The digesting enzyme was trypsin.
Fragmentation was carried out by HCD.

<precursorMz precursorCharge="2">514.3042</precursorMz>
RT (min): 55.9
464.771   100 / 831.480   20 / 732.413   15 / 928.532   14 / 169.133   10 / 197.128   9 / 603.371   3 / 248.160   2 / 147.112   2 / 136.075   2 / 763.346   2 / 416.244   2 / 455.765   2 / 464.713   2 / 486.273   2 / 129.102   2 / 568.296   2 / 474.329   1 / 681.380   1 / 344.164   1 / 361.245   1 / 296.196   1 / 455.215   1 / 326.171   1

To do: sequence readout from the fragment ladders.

Precursor neutral mass is 1026.594 Da (m/z 514.3042, charge state 2+).

y series, C-terminal end first, starting from the mass of water plus a proton (19.018):
y1 147.112: +128.094 = K
y2 248.160: +101.048 = T
y3 361.245: +113.085 = L/I
y4 474.329: +113.084 = L/I
y5 603.371: +129.042 = E
y6 732.413: +129.042 = E
y7 831.480: +99.067 = V
y8 928.532: +97.052 = P
The gap from the last y ion to the whole peptide (MH+) is 99.07, which corresponds to V

Here is the b series, read from the N-terminus and starting from a proton (1.007):
b2 197.128: +196.121 = a gap, perhaps P + V
b3 296.196: +99.068 = V

The peptide assignment is VPVEELLTK, for which the calculated mass is 1026.596 Da. The steps do not tell L from I, so the letters chosen there are not shown by the ladders.

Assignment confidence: firm, 99%
Ions assigned:
ion	m/z
y1-18	129.10
y1	147.11
a2	169.13
b2	197.13
y2	248.16
b3	296.20
int. PVE	326.17
y3	361.25
y7(2+)	416.24
int. PVEE	455.22
y8-18(2+)	455.77
y8(2+)	464.77
y4	474.33
int. PVEEL	568.30
y5	603.37
int. PVEELL	681.38
y6	732.41
y7	831.48
y8	928.53